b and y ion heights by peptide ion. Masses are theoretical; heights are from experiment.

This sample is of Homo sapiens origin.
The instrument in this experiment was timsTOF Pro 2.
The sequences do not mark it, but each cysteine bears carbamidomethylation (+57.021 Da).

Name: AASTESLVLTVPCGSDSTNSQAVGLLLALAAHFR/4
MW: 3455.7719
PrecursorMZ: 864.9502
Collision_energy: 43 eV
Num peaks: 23
449.767 95 y(8)(2+)
460.204 38 b(5)
530.283 47 y(4)
547.236 41 b(6)
591.361 65 y(11)(2+)
601.320 76 y(5)
660.320 76 b(7)
676.414 78 y(13)(2+)
714.405 90 y(6)
740.443 100 y(14)(2+)
759.388 74 b(8)
783.959 74 y(15)(2+)
785.442 64 y(7)
872.472 22 b(9)
891.505 47 y(17)(2+)
898.526 56 y(8)
973.520 59 b(10)
992.534 44 y(19)(2+)
1011.610 67 y(9)
1064.561 65 y(21)(2+)
1144.576 80 y(22)(2+)
1181.715 70 y(11)
1193.103 75 y(23)(2+)

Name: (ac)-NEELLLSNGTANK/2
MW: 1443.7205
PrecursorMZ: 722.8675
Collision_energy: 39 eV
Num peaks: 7
286.103 38 b(2)
415.146 39 b(3)
528.230 57 b(4)
917.505 100 y(9)
1012.495 25 b(9)
1030.589 33 y(10)
1159.632 14 y(11)

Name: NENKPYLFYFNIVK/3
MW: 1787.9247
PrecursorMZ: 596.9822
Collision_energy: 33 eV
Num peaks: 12
359.265 66 y(3)
392.224 86 y(6)(2+)
486.231 68 b(4)
583.283 45 b(5)
620.377 65 y(5)
652.358 76 y(10)(2+)
746.347 64 b(6)
783.440 100 y(6)
837.948 8 y(13)(2+)
859.431 53 b(7)
930.508 60 y(7)
1043.592 53 y(8)

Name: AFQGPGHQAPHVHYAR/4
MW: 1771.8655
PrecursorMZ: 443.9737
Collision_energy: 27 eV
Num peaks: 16
323.177 64 y(5)(2+)
391.706 100 y(6)(2+)
409.219 58 y(3)
440.233 62 y(7)(2+)
475.751 72 y(8)(2+)
539.781 47 y(9)(2+)
546.278 50 y(4)
608.310 82 y(10)(2+)
636.821 58 y(11)(2+)
645.347 19 y(5)
685.347 51 y(12)(2+)
713.858 29 y(13)(2+)
782.406 44 y(6)
879.458 30 y(7)
950.495 42 y(8)
1078.554 5 y(9)

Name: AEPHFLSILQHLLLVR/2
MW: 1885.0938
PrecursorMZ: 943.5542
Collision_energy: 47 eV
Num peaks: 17
435.199 61 b(4)
500.355 39 y(4)
582.267 31 b(5)
613.440 60 y(5)
695.351 100 b(6)
750.498 62 y(6)
782.383 43 b(7)
878.557 49 y(7)
991.641 64 y(8)
1008.551 52 b(9)
1104.725 65 y(9)
1136.610 48 b(10)
1191.757 41 y(10)
1304.841 38 y(11)
1386.753 23 b(12)
1451.910 45 y(12)
1499.837 7 b(13)

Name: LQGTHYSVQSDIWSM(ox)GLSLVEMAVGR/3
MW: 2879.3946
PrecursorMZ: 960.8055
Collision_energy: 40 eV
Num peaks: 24
402.246 33 y(4)
533.286 60 y(5)
608.783 63 b(11)(2+)
639.831 63 y(12)(2+)
662.329 34 y(6)
665.325 46 b(12)(2+)
683.347 100 y(13)(2+)
758.365 64 b(13)(2+)
761.397 58 y(7)
776.387 57 y(14)(2+)
874.482 26 y(8)
903.909 16 b(16)(2+)
960.451 35 b(17)(2+)
961.514 62 y(9)
1003.967 48 b(18)(2+)
1074.598 20 y(10)
1101.532 16 b(10)
1131.619 17 y(11)
1174.565 61 b(21)(2+)
1216.559 37 b(11)
1241.099 34 y(22)(2+)
1329.643 70 b(12)
1365.687 30 y(13)
1551.766 22 y(14)

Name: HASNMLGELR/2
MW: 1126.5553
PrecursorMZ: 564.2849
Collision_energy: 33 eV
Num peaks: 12
209.103 59 b(2)
288.203 51 y(2)
417.246 55 y(3)
474.267 41 y(4)
541.219 46 b(5)
587.351 59 y(5)
711.324 53 b(7)
718.392 37 y(6)
832.435 51 y(7)
840.367 51 b(8)
919.467 54 y(8)
990.504 100 y(9)

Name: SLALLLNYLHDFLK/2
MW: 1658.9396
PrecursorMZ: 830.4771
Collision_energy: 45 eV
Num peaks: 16
272.160 48 b(3)
385.245 100 b(4)
407.265 68 y(3)
498.329 46 b(5)
522.292 70 y(4)
611.413 23 b(6)
659.351 75 y(5)
725.456 42 b(7)
772.435 39 y(6)
888.519 35 b(8)
935.499 54 y(7)
1049.542 81 y(8)
1138.662 25 b(10)
1162.625 73 y(9)
1275.710 21 y(10)
1459.831 25 y(12)

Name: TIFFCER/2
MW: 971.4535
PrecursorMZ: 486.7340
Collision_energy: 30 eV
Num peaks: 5
464.192 32 y(3)
611.261 29 y(4)
669.307 20 b(5)
758.329 100 y(5)
871.413 15 y(6)

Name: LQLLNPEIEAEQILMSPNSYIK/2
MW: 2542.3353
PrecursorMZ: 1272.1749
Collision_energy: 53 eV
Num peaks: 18
355.234 38 b(3)
423.260 60 y(3)
468.318 57 b(4)
510.292 57 y(4)
582.361 75 b(5)
624.335 30 y(5)
721.388 81 y(6)
808.420 100 y(7)
808.456 42 b(7)
921.540 62 b(8)
939.460 29 y(8)
1050.583 41 b(9)
1052.544 46 y(9)
1121.620 46 b(10)
1250.663 35 b(11)
1378.721 48 b(12)
1491.805 17 b(13)
1493.767 33 y(13)